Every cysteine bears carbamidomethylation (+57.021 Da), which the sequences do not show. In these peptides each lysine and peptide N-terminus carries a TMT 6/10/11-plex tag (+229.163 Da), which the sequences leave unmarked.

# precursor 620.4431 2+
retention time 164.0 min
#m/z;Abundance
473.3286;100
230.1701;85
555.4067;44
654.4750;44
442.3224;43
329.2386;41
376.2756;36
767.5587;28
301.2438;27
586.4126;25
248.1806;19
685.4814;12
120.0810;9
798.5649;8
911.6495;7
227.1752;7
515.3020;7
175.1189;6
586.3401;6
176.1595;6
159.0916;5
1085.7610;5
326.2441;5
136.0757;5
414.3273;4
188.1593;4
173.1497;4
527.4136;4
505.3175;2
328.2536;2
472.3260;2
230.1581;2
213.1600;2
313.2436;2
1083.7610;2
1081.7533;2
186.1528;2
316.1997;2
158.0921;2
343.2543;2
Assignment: VLLVLPK
Confidence in the match: very strong, 99%
Modified residues: only the fixed ones | Molecular formula: C55[13C]8H112N10[15N]2O12 | Calculated mass: 1238.8732 Da | Precursor mass error: -1.2 ppm | Share of listed intensity explained: 84% | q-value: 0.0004 | Measured neutral mass: 1238.872 Da
Peaks accounted for:
473.3286: y2+
230.1701: tag ion
555.4067: b3+
654.4750: b4+
442.3224: b2+
329.2386: b1+
376.2756: y1+
767.5587: b5+
301.2438: a1+
586.4126: y3+
685.4814: y4+
798.5649: y5+
911.6495: y6+
227.1752: internal-LL
326.2441: internal-LLV
414.3273: a2+
527.4136: a3+
213.1600: internal-LV

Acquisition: Sampled organism(s): Homo sapiens. Conditions of this sample: material: lung tissue; clinical group: never-smoker lung adenocarcinoma without EGFR or ALK alteration; extract: tryptic peptides, high-pH reversed-phase fraction, global proteome; fraction: 14. Cleaved with trypsin. MS2 spectra: HCD, acquired on Q Exactive.